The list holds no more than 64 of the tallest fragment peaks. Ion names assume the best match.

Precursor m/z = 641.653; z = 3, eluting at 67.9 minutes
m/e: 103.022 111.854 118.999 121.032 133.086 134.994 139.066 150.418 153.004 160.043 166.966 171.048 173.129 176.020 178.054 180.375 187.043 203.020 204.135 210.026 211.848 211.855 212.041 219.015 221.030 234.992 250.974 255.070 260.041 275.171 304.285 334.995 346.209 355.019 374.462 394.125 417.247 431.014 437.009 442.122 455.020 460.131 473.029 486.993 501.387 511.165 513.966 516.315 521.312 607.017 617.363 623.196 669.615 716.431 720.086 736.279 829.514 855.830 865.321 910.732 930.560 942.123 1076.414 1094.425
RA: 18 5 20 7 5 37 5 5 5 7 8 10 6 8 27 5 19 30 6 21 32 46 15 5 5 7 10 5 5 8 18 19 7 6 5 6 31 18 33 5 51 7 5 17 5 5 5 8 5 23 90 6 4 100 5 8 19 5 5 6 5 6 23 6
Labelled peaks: 204.135: y2 | 275.171: y3 | 346.209: y4 | 417.247: y5 | 516.315: y6 | 617.363: y7 | 716.431: y8 | 829.514: y9 | 930.560: y10 | 460.131: b5 | 623.196: b6 | 736.279: b7 | 865.321: b8 | 1094.425: b10 | 442.122: b5-H2O | 1076.414: b10-H2O | 394.125: internal DDY
Candidates:
* GGDDDYIEQTLVTVAAAGK (99%)
Elemental formula: C82H131N21O32; Calculated monoisotopic mass: 1921.9269 Da; Share of listed intensity explained: 35%; Cleavages seen: 13 of 18; Taxon: Homo sapiens; Neutral mass: 1921.937 Da; Residues whose order the peaks leave open: G1-D5, G18-K19

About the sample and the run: Organism of origin: Homo sapiens. Precursors were fragmented using HCD.